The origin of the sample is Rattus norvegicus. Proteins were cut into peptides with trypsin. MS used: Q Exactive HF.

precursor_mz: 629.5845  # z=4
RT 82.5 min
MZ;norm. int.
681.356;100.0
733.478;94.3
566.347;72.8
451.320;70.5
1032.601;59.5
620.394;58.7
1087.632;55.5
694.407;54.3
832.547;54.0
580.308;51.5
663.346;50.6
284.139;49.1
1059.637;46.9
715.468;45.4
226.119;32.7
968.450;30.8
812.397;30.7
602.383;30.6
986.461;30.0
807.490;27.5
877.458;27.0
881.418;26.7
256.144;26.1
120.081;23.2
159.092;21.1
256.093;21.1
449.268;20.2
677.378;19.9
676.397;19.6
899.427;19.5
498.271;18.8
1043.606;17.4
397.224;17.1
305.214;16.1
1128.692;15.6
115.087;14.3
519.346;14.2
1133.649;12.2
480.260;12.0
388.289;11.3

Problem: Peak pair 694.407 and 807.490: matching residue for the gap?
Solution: They sit 113.083 apart, and that matches leucine or isoleucine (L/I) (residue mass 113.084).

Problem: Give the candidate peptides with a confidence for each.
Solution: [+304.2071]-GSMTMSSPWITPQLQDK[+304.2071] (prob. 99%)

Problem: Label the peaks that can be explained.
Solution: y1 at 451.320; y2 at 566.347; y3 at 694.407; y4 at 807.490; y6 at 1032.601; y7 at 1133.649; b2 at 449.268; b3 at 580.308; b4 at 681.356; b5 at 812.397; b6 at 899.427; b7 at 986.461; y3-H2O at 676.397; y3-NH3 at 677.378; b4-H2O at 663.346; b6-H2O at 881.418; b7-H2O at 968.450; internal PQ at 226.119; internal PW-CO at 256.144; internal PW at 284.139; internal PWI at 397.224; internal PWIT at 498.271; imm(W) at 159.092; whole tag at 305.214

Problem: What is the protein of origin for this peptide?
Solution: Monofunctional C1-tetrahydrofolate synthase, mitochondrial (Mthfd1l, B2GUZ3), residues 243 to 259.

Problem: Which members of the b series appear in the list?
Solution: b2, b3, b4, b5, b6 and b7.

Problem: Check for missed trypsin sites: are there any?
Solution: It has none.

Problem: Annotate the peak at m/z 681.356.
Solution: m/z 681.356 is assigned as b4, that is, the first 4 residues (GSMT), charge 1+.